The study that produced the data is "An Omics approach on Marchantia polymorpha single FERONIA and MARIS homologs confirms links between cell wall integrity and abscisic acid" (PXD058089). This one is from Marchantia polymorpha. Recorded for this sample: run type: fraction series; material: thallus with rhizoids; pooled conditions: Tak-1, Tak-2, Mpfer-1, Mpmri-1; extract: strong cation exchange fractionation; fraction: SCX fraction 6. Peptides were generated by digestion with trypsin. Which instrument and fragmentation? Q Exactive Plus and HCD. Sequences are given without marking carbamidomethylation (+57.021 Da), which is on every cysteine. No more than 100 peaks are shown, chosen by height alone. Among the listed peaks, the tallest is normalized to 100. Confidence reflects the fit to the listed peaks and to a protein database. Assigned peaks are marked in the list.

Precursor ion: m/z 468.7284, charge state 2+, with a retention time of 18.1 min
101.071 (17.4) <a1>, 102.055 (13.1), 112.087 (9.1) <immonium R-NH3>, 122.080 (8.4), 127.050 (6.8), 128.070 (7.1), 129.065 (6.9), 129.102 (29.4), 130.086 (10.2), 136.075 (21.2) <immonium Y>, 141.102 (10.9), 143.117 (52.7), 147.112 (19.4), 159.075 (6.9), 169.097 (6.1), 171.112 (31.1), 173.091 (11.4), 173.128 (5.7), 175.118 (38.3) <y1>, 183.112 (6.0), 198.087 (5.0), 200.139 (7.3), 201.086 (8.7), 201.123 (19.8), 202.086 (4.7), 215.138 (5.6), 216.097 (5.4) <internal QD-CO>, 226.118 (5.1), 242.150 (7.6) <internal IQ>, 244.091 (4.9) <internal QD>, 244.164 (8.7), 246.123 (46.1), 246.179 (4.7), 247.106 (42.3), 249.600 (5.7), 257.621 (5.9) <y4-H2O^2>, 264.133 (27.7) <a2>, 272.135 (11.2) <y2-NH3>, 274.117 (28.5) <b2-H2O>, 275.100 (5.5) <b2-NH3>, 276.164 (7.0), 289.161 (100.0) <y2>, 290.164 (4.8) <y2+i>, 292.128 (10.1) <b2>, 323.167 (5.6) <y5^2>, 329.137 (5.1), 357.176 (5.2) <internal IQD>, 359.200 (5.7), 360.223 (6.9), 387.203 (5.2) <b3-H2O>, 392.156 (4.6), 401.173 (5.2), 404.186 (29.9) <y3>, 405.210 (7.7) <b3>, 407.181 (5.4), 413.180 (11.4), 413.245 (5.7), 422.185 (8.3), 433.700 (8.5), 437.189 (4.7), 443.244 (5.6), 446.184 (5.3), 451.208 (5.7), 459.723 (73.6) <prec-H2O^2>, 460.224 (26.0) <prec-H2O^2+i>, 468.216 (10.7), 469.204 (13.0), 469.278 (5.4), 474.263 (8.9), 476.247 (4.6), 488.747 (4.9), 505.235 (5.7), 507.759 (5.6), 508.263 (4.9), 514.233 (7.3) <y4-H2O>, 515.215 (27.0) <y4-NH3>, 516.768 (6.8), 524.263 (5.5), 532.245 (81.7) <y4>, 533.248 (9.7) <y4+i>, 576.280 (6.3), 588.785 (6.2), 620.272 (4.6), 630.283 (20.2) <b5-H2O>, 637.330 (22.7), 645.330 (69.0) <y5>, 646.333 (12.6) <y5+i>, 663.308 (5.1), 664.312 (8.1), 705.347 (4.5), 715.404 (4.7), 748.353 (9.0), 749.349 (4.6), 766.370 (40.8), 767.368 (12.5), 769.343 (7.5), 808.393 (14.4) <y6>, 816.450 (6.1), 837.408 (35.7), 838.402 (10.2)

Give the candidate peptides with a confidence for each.
1. QYIQDNR, very strong, 99%

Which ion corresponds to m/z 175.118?
That peak, m/z 175.118, is y1: the last residue (R), charge 1+.

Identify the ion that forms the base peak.
The signal at m/z 289.161 is annotated y2: the last 2 residues (NR), charge 1+.